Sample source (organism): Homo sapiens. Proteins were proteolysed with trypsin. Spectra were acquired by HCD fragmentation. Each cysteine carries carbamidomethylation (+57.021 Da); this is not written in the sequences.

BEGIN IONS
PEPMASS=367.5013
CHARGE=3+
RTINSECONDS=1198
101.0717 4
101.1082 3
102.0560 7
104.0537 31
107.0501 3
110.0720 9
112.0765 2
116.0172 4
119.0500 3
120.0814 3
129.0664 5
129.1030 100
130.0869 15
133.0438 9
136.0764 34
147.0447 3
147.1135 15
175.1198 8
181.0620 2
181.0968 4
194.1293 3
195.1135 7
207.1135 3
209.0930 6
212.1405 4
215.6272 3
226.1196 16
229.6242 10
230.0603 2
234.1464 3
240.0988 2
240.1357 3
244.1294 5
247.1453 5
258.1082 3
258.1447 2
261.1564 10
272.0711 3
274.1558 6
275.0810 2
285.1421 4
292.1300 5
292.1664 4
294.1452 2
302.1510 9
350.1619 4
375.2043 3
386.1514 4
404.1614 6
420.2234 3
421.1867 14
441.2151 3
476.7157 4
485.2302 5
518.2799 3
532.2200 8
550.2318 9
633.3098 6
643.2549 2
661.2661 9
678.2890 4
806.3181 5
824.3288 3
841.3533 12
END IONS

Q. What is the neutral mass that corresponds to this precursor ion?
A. Using (m/z − 1.00728) × 3, the mass is 1099.482 Da.

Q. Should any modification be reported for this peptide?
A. No, none.

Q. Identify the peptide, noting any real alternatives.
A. MKYQECNK
Certainty: confident

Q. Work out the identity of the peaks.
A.
129.10	y1-H2O
136.08	imm Y
104.05	imm M
130.09	y1-NH3
147.11	y1
421.19	y3
841.35	y6
261.16	y2
550.23	y4
661.27	y5-NH3
133.04	imm C(cam)
532.22	y4-H2O
102.06	imm E
404.16	y3-NH3
244.13	y2-NH3
485.23	y7 2+
476.72	y7-NH3 2+
101.07	imm Q
678.29	y5
101.11	imm K
824.33	y6-NH3
420.22	internal-KYQ

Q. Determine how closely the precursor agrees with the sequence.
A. Error +2.7 ppm vs. calculated m/z 367.5003.